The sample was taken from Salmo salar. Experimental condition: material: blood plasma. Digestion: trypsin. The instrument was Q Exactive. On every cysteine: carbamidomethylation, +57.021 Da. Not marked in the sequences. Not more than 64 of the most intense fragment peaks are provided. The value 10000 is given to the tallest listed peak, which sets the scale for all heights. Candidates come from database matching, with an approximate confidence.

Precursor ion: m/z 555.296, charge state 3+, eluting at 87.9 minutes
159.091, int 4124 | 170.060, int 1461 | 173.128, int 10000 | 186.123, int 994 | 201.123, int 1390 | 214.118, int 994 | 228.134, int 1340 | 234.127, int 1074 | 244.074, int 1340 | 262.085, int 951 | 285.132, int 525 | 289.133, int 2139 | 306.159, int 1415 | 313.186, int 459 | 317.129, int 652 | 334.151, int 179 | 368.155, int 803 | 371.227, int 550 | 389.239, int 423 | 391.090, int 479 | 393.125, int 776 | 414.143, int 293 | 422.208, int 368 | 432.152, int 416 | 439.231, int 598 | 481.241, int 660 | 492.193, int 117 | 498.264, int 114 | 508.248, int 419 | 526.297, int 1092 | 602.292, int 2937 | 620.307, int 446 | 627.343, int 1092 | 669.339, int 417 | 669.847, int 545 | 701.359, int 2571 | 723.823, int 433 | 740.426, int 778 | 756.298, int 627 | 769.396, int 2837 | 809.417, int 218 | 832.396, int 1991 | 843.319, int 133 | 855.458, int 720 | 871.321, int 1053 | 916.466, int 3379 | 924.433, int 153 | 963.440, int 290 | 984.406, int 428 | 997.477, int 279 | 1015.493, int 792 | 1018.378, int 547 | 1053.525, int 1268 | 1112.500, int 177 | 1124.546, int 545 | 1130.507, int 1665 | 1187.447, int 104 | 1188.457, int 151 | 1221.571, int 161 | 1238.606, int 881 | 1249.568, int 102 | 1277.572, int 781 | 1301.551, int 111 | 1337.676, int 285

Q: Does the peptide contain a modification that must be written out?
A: Modifications to report: none.

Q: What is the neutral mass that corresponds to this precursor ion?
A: From (m/z − 1.00728) × 3 we get 1662.866 Da.

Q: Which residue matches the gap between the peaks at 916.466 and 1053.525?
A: A residue mass of 137.059, that of histidine (H), matches the observed gap of 137.059.

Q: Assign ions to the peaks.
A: y6 at 769.396 | y7 +F at 916.466 | y8 +H at 1053.525 | y10 +NA at 1238.606 | y11 +V at 1337.676 | y11^2 at 669.339 | b2 +IN at 228.134 | y10-17 at 1221.571 | y11^2 13C at 669.847

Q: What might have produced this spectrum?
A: INVVNAHFGFNLYR
Match confidence: confident
Probable co-eluting peptide: TVWFDCDLTHEIK (3+), giving b2 at 201.123 | y3 at 389.239 | y4 at 526.297 | y5 at 627.343 | y6 at 740.426 | y7 at 855.458 | y9 at 1130.507 | y10 at 1277.572